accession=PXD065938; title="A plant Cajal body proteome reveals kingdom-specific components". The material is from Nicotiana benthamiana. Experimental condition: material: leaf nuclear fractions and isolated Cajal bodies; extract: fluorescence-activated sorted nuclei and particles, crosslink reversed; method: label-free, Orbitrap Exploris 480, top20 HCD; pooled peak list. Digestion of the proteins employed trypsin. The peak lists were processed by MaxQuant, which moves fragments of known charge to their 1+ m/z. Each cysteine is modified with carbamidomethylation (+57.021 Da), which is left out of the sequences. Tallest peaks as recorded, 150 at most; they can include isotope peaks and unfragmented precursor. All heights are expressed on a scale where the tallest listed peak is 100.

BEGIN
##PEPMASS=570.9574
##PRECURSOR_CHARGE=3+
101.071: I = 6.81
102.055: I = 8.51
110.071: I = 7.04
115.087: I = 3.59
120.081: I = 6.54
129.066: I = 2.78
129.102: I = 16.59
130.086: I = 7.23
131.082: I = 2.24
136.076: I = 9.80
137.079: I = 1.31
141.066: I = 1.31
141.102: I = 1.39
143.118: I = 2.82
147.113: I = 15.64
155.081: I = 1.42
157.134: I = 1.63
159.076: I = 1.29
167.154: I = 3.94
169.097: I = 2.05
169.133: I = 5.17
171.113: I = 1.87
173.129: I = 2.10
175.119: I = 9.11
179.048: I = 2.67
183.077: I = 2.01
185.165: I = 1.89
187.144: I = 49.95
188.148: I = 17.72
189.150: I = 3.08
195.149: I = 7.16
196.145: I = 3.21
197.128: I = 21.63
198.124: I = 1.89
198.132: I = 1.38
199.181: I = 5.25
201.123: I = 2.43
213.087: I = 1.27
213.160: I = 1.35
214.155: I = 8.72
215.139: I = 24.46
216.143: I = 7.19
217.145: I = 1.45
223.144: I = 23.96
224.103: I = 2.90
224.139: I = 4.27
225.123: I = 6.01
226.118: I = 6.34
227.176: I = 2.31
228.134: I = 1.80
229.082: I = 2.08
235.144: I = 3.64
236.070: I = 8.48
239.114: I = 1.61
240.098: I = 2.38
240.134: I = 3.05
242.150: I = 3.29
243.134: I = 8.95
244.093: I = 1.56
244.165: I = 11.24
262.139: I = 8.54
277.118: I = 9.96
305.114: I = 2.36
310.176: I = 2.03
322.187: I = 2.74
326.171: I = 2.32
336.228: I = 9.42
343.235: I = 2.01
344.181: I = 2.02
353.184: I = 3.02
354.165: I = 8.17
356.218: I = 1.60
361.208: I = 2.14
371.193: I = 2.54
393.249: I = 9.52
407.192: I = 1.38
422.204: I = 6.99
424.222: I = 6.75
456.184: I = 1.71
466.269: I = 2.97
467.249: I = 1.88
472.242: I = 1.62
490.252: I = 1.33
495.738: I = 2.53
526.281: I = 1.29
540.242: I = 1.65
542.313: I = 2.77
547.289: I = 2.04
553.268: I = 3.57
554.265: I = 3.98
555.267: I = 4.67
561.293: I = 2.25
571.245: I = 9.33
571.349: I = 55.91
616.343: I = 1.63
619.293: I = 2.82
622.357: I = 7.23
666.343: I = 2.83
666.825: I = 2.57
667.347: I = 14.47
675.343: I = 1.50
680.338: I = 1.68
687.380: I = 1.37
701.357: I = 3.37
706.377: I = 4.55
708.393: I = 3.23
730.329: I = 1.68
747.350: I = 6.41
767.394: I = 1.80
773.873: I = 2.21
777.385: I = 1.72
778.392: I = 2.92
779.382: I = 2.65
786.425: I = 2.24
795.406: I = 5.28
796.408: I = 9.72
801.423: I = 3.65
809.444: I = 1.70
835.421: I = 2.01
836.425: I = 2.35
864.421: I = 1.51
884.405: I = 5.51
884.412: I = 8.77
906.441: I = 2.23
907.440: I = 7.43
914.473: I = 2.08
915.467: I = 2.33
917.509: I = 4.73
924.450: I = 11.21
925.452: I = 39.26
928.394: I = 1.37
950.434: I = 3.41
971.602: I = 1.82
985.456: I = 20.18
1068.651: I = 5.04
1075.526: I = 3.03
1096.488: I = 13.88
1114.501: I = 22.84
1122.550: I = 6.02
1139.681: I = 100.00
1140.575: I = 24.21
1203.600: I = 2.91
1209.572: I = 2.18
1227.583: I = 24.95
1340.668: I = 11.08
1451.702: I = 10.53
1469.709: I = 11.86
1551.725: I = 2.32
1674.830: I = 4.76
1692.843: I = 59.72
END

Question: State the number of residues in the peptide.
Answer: Number of residues: 14.

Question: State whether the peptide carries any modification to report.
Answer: Nope.

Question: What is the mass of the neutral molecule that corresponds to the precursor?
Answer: 1709.850 Da, i.e. (m/z − 1.00728) × 3.

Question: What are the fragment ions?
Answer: y1 at 147.113; y2 at 262.139; y3 at 361.208; y4 at 490.252; y5 at 619.293; y6 at 747.350; y7 at 884.412; y8 at 985.456; y9 at 1114.501; y10 at 1227.583; y11 at 1340.668; y12 at 1469.709; b2 at 242.150; b3 at 371.193; y1-H2O at 129.102; y1-NH3 at 130.086; y3-NH3 at 344.181; y4-H2O at 472.242; y6-NH3 at 730.329; y9-H2O at 1096.488; y10-H2O at 1209.572; y12-H2O at 1451.702; b2-H2O at 224.139; b2-NH3 at 225.123; b3-H2O at 353.184; b3-NH3 at 354.165; b4-H2O at 466.269; b4-NH3 at 467.249; b6-H2O at 708.393; b7-H2O at 809.444; b10-H2O at 1203.600; b11-H2O^2 at 666.825; b13-H2O^2 at 773.873; a1 at 101.071; a2 at 214.155; internal LEL at 356.218; imm. E at 102.055; imm. H at 110.071

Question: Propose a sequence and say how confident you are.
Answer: QLELIETHQEEVDK
Reliability: near certain, 99%

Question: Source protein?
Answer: Uncharacterized protein DDB_G0274915 (LOC104245914, A0A1U7YM59, Nicotiana sylvestris), residues 620 to 633 (shared; other genes: 4).

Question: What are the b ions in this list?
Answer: b2 and b3.

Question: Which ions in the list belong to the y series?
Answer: y1, y2, y3, y4, y5, y6, y7, y8, y9, y10, y11 and y12.